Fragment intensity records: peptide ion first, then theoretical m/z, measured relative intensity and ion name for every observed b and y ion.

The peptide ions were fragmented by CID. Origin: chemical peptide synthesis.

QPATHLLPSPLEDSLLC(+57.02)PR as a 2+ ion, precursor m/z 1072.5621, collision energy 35
(1383.694;999) <y12>
(745.403;894) <y6>
(1496.778;212) <y13>
(924.488;81) <y16^2+>
(873.964;74) <y15^2+>
(743.880;74) <b14^2+>
(761.430;70) <b7>
(960.006;70) <y17^2+>
(432.202;57) <y3>
(860.429;54) <y7>
(1199.609;50) <y10>
(1609.862;39) <y14>
(1008.533;38) <y18^2+>
(1042.568;33) <b10>
(545.286;30) <y4>
(1286.641;30) <y11>
(989.472;28) <y8>
(1399.722;28) <b13>
(658.370;28) <y5>
(648.346;16) <b6>
(945.515;14) <b9>
(1155.652;13) <b11>
(858.483;12) <b8>
(600.308;12) <y10^2+>
(1712.922;9) <b16>
(985.506;8) <b18^2+>
(1486.754;8) <b14>
(748.893;8) <y13^2+>
(700.364;8) <b13^2+>
(805.435;7) <y14^2+>
(578.330;7) <b11^2+>
(1102.556;6) <y9>
(473.261;5) <b9^2+>
(1919.005;5) <y17>
(535.262;5) <b5>
(1284.695;4) <b12>
(1970.005;3) <b18>
(1599.838;3) <b15>
(692.350;2) <y12^2+>
(1746.921;2) <y15>
(800.422;2) <b15^2+>

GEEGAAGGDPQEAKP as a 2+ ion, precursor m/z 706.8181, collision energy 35
(1169.471;999) <b13>
(898.427;658) <y9>
(969.391;531) <b11>
(969.464;531) <y10>
(669.357;447) <y6>
(744.279;354) <b9>
(1098.433;284) <b12>
(515.210;277) <b6>
(444.173;211) <b5>
(444.245;211) <y4>
(841.332;197) <b10>
(841.405;197) <y8>
(613.786;174) <y13^2+>
(244.166;171) <y2>
(649.286;163) <b14^2+>
(572.231;121) <b7>
(572.304;121) <y5>
(784.384;101) <y7>
(1297.566;101) <b14>
(315.203;75) <y3>
(629.253;71) <b8>
(1097.522;63) <y12>
(316.114;55) <b3>
(1040.501;46) <y11>
(549.265;15) <y12^2+>
(373.135;12) <b4>
(1226.565;8) <y13>
(678.307;7) <y14^2+>
(520.754;3) <y11^2+>
(421.206;2) <y8^2+>
(485.235;1) <y10^2+>

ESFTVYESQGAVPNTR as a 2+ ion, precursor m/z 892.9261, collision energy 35
(487.262;999) <y4>
(1298.590;631) <b12>
(586.331;146) <y5>
(1221.586;120) <y11>
(1199.521;96) <b11>
(714.389;71) <y7>
(929.480;42) <y9>
(1058.522;35) <y10>
(1071.463;31) <b9>
(657.368;26) <y6>
(856.372;22) <b7>
(1128.484;16) <b10>
(842.448;15) <y8>
(1320.654;15) <y12>
(564.266;10) <b5>
(465.198;10) <b4>
(465.244;10) <y9^2+>
(1610.733;10) <b15>
(1509.686;9) <b14>
(828.405;8) <y15^2+>
(276.167;7) <y2>
(727.330;6) <b6>
(943.404;4) <b8>
(364.150;2) <b3>
(711.355;2) <y13^2+>
(529.765;2) <y10^2+>
(1395.643;1) <b13>
(390.210;1) <y3>
(784.889;1) <y14^2+>

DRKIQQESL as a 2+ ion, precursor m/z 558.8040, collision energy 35
(501.291;999) <y8^2+>
(493.257;562) <b8^2+>
(641.373;380) <b5>
(449.741;356) <b7^2+>
(513.314;292) <b4>
(769.432;234) <b6>
(476.235;158) <y4>
(898.474;132) <b7>
(219.134;87) <y2>
(272.135;86) <b2>
(400.230;72) <b3>
(604.294;67) <y5>
(385.219;66) <b6^2+>
(845.473;59) <y7>
(321.190;35) <b5^2+>
(257.161;30) <b4^2+>
(348.177;30) <y3>
(423.240;29) <y7^2+>
(717.378;24) <y6>
(985.506;11) <b8>
(1001.574;1) <y8>

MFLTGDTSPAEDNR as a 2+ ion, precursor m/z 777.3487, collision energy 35
(701.321;999) <y6>
(1061.449;806) <y10>
(1162.497;721) <y11>
(638.294;600) <y12^2+>
(788.353;515) <y7>
(889.401;371) <y8>
(853.376;325) <b8>
(1004.428;241) <y9>
(766.344;221) <b7>
(392.200;210) <b3>
(665.296;200) <b6>
(1275.581;196) <y12>
(493.248;179) <b4>
(279.116;167) <b2>
(1265.535;147) <b12>
(404.189;143) <y3>
(533.231;131) <y4>
(289.162;125) <y2>
(1150.509;121) <b11>
(711.828;103) <y13^2+>
(550.269;97) <b5>
(604.269;82) <y5>
(531.228;81) <y10^2+>
(1379.578;77) <b13>
(1021.466;43) <b10>
(950.429;11) <b9>

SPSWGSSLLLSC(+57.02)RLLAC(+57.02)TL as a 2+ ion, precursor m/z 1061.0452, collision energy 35
(1093.549;999) <y9>
(1657.873;980) <b15>
(1728.910;659) <b16>
(995.498;623) <b18^2+>
(1006.517;568) <y8>
(1028.541;567) <b10>
(1206.633;547) <y10>
(944.974;431) <b17^2+>
(1017.529;406) <y18^2+>
(1319.717;400) <y11>
(915.457;364) <b9>
(829.440;339) <b15^2+>
(846.487;333) <y7>
(1544.789;291) <b14>
(772.898;282) <b14^2+>
(1432.802;264) <y12>
(802.373;240) <b8>
(393.180;197) <y3>
(969.003;196) <y17^2+>
(1663.887;190) <y15>
(925.487;177) <y16^2+>
(1431.705;155) <b13>
(464.217;138) <y4>
(1519.833;126) <y13>
(760.420;115) <y13^2+>
(803.936;113) <y14^2+>
(716.356;97) <b13^2+>
(515.225;91) <b5>
(832.447;90) <y15^2+>
(1115.573;88) <b11>
(577.301;87) <y5>
(602.257;80) <b6>
(1606.865;71) <y14>
(689.289;66) <b7>
(690.385;63) <y6>
(458.203;61) <b4>
(660.362;53) <y11^2+>
(1275.604;53) <b12>
(1936.998;16) <y17>
(547.278;7) <y9^2+>

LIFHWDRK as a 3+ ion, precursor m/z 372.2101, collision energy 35
(444.727;999) <y6^2+>
(501.269;148) <y7^2+>
(227.175;65) <b2>
(302.664;27) <y4^2+>
(303.214;27) <y2>
(604.320;19) <y4>
(152.111;9) <y2^2+>
(418.241;6) <y3>
(812.409;5) <b6>
(256.155;5) <b4^2+>
(511.303;4) <b4>
(147.113;4) <y1>
(484.759;3) <b7^2+>
(406.708;2) <b6^2+>
(349.195;1) <b5^2+>
(741.379;1) <y5>
(209.624;1) <y3^2+>
(697.382;1) <b5>
(968.510;1) <b7>

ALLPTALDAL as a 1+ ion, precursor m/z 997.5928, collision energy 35
(700.388;999) <y7>
(866.498;821) <b9>
(813.472;321) <y8>
(795.461;307) <b8>
(680.434;281) <b7>
(567.350;255) <b6>
(496.313;41) <b5>
(502.287;16) <y5>
(395.265;6) <b4>
(298.213;6) <b3>
(603.335;5) <y6>
(431.250;4) <y4>
(318.166;2) <y3>
(926.556;1) <y9>

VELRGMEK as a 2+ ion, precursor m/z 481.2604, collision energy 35
(367.205;999) <y6^2+>
(815.408;651) <b7>
(733.403;279) <y6>
(464.217;214) <y4>
(686.365;192) <b6>
(431.726;159) <y7^2+>
(229.118;91) <b2>
(862.445;80) <y7>
(147.113;75) <y1>
(620.318;70) <y5>
(498.303;51) <b4>
(276.155;31) <y2>
(555.325;15) <b5>
(408.208;12) <b7^2+>
(342.202;12) <b3>
(407.196;12) <y3>
(310.663;5) <y5^2+>
(278.166;3) <b5^2+>

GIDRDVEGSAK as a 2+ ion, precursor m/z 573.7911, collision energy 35
(785.379;999) <b7>
(1000.469;836) <b10>
(431.225;765) <y8^2+>
(557.268;615) <b5>
(362.203;561) <y4>
(929.432;420) <b9>
(590.314;357) <y6>
(842.400;214) <b8>
(656.336;182) <b6>
(491.246;153) <y5>
(705.341;130) <y7>
(218.150;118) <y2>
(442.241;103) <b4>
(465.220;94) <b9^2+>
(488.738;75) <y9^2+>
(305.182;70) <y3>
(976.469;45) <y9>
(545.280;42) <y10^2+>
(861.442;29) <y8>
(286.140;18) <b3>
(393.193;13) <b7^2+>
(421.704;8) <b8^2+>
(171.113;7) <b2>
(353.174;6) <y7^2+>
(279.138;4) <b5^2+>
(246.127;3) <y5^2+>

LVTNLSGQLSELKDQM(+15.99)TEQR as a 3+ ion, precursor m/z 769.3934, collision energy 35
(1047.510;999) <y18^2+>
(883.423;962) <y15^2+>
(839.907;331) <y14^2+>
(996.986;218) <y17^2+>
(939.965;198) <y16^2+>
(690.825;113) <y11^2+>
(692.396;112) <b13^2+>
(747.367;94) <y12^2+>
(541.334;76) <b5>
(582.788;61) <y9^2+>
(526.245;48) <y8^2+>
(647.309;44) <y10^2+>
(811.396;36) <y13^2+>
(923.389;31) <y7>
(628.366;28) <b6>
(680.303;23) <y5>
(428.250;22) <b4>
(533.268;20) <y4>
(685.388;19) <b7>
(314.207;17) <b3>
(808.362;16) <y6>
(1066.531;16) <b19^2+>
(1013.563;14) <b10>
(926.531;13) <b9>
(813.446;12) <b8>
(1051.484;10) <y8>
(887.456;10) <b16^2+>
(1002.501;9) <b18^2+>
(1255.689;9) <b12>
(303.178;6) <y2>
(462.198;5) <y7^2+>
(937.980;5) <b17^2+>
(432.220;5) <y3>
(1142.605;5) <b11>
(1164.568;4) <y9>
(404.685;4) <y6^2+>
(1293.610;3) <y10>
(1383.784;2) <b13>
(1621.785;1) <y13>
(1498.811;1) <b14>